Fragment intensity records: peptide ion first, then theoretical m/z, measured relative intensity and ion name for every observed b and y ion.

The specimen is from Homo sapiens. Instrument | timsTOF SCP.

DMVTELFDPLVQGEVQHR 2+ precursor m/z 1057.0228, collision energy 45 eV
346.143 67% <b3>
440.236 34% <y3>
539.305 39% <y4>
576.233 43% <b5>
668.347 57% <y5>
689.317 46% <b6>
725.369 62% <y6>
836.386 30% <b7>
853.427 8% <y7>
951.413 30% <b8>
952.496 100% <y8>
1162.633 35% <y10>

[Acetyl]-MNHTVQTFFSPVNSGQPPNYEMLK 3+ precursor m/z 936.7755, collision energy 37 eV
391.237 37% <y3>
399.197 63% <y6++>
425.160 57% <b3>
447.723 62% <y7++>
496.250 73% <y8++>
560.279 50% <y9++>
574.763 43% <b9++>
618.279 54% <b10++>
625.276 59% <b5>
683.343 51% <y5>
716.340 24% <b12++>
773.361 74% <b13++>
787.388 54% <y14++>
816.877 100% <b14++>
830.904 11% <y15++>
854.383 50% <b7>
894.439 5% <y7>
904.438 30% <y16++>
909.417 35% <b16++>
991.492 30% <y8>
1001.451 49% <b8>
1092.525 54% <y19++>
1119.550 26% <y9>
1148.519 17% <b9>
1235.551 52% <b10>
1431.673 32% <b12>

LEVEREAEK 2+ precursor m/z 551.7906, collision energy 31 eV
243.134 51% <b2>
276.155 29% <y2>
342.202 78% <b3>
347.193 53% <y3>
627.346 41% <b5>
632.336 44% <y5>
756.389 33% <b6>
761.379 39% <y6>
827.426 41% <b7>
860.447 100% <y7>
956.468 41% <b8>
989.490 59% <y8>

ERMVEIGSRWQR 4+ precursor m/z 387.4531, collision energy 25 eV
286.151 61% <b2>
323.183 45% <y4++>
366.699 58% <y5++>
395.209 54% <y6++>
417.191 82% <b3>
451.751 80% <y7++>
489.257 37% <y3>
516.260 38% <b4>
516.273 100% <y8++>
645.302 37% <b5>
789.411 11% <y6>

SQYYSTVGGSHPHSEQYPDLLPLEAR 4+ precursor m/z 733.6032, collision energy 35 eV
293.171 43% <y5++>
349.713 72% <y6++>
379.161 26% <b3>
488.283 37% <y4>
512.295 64% <y9++>
585.336 100% <y5>
629.257 23% <b5>
698.420 36% <y6>
730.304 23% <b6>
744.829 50% <b14++>
809.350 44% <b15++>
811.504 25% <y7>
926.531 22% <y8>
954.911 30% <b17++>
1023.583 43% <y9>
1052.016 22% <y19++>
1060.951 13% <b19++>
1174.035 23% <b21++>
1186.647 14% <y10>

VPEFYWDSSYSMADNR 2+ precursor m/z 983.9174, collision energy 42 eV
404.189 63% <y3>
473.239 100% <b4>
636.303 23% <b5>
693.298 78% <y6>
822.382 51% <b6>
1030.426 42% <y9>

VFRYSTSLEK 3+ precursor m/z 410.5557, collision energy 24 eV
276.155 29% <y2>
389.239 3% <y3>
476.271 31% <y4>
492.261 42% <y8++>
565.796 100% <y9++>
566.309 39% <b4>
577.319 21% <y5>
827.415 27% <y7>
954.504 15% <b8>

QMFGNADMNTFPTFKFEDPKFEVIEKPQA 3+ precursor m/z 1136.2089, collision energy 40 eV
315.166 54% <y3>
407.175 6% <b3>
643.361 100% <y11++>
685.388 43% <y6>
895.344 41% <b8>
939.421 23% <b16++>
1060.567 35% <y9>
1061.456 27% <b18++>
1247.564 57% <b21++>
1322.162 79% <y22++>

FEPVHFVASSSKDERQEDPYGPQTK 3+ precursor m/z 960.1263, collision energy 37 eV
530.293 80% <y5>
610.298 20% <b5>
724.344 100% <y12++>
790.409 60% <y7>
856.435 59% <b7>
927.472 43% <b8>
1203.553 67% <b21++>